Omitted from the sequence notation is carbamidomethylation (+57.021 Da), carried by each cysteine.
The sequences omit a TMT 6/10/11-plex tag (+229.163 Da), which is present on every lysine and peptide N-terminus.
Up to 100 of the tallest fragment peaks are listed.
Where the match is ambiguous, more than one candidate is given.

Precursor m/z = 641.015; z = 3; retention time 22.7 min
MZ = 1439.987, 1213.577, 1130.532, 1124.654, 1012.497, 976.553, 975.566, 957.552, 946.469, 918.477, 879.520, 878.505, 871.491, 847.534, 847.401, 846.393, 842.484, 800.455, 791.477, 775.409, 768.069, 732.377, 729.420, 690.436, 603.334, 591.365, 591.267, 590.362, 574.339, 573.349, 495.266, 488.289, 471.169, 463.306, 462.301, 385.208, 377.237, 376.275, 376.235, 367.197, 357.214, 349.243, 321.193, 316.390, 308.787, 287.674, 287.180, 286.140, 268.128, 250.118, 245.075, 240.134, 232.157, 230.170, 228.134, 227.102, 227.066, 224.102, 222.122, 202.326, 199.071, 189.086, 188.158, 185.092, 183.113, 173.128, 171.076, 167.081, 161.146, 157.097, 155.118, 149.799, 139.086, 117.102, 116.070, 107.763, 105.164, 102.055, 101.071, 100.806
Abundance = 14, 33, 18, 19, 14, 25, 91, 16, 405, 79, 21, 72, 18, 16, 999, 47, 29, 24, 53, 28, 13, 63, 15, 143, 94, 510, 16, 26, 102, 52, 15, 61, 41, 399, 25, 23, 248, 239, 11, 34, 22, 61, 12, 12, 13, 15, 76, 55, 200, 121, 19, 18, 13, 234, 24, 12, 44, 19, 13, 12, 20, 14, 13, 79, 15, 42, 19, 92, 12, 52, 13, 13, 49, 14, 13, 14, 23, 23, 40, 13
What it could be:
1. FPEEDVPSTVQSK (99%)
Modifications: only the fixed ones
Elemental formula: C80[13C]8H139N17[15N]2O28
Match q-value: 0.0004
Measured neutral mass: 1920.023 Da
Assignments: y1 = 376.275, y2 = 463.306, y2^2 = 232.157, y3 = 591.365, y4 = 690.436, y5 = 791.477, y6 = 878.505, y7 = 975.566, y7^2 = 488.289, b1 = 377.237, b3 = 603.334, b4 = 732.377, b5 = 847.401, b6 = 946.469, y3-H2O = 573.349, y3-NH3 = 574.339, y3-H2O^2 = 287.180, y3-NH3^2 = 287.674, y7-H2O = 957.552, a1 = 349.243, a6 = 918.477, internal-PS-CO = 157.097, internal-PS-H2O = 167.081, internal-ST-H2O = 171.076, internal-PS = 185.092, internal-ST = 189.086, internal-ED-H2O = 227.066, internal-PE = 227.102, internal-VQ = 228.134, internal-ED = 245.075, internal-PST-H2O = 268.128, internal-PST = 286.140, internal-VPST = 385.208, internal-PEED = 471.169, immonium Q = 101.071, immonium E = 102.055, cleaved tag = 230.170

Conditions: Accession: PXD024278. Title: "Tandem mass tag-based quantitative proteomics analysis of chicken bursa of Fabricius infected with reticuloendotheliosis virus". Organism(s): Gallus gallus. Experimental condition: strain: specific-pathogen-free chicken; material: bursa of Fabricius; fraction: 5. The digest was prepared with trypsin. The mass spectrometer used was Q Exactive Plus, with HCD as the fragmentation method.